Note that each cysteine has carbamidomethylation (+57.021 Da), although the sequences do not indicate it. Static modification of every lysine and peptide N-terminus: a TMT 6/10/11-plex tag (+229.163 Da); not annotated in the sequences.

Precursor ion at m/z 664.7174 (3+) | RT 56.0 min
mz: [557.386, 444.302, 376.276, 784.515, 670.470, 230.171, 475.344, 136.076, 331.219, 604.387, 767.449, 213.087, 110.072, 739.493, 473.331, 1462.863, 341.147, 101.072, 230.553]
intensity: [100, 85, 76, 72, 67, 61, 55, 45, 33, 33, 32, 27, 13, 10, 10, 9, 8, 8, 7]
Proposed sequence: TLILNPDQTYEVK
Confidence in the match: firm, 99%
Could also be: none
Mods: only the fixed ones | Chemical formula: C85[13C]8H152N18[15N]2O27 | Monoisotopic mass: 1991.1345 Da | Species: Danio rerio | Specificity: one end was not made by the enzyme | Order not fixed by the main ion series: P6-T9
Identified fragments: Imm-Q 101.072; Imm-Y 136.076; internal PD 213.087; tag ion 230.171; b1 331.219; internal PDQ 341.147; y1 376.276; b2 444.302; y2 475.344; b3 557.386; y3 604.387; b4 670.470; y4 767.449; b5 784.515

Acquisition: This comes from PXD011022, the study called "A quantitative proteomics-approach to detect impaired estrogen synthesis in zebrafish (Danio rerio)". The analysed material came from Danio rerio. Experimental condition: material: liver; time: 21 days exposure. The proteins were cleaved with trypsin. Source instrument: Q Exactive.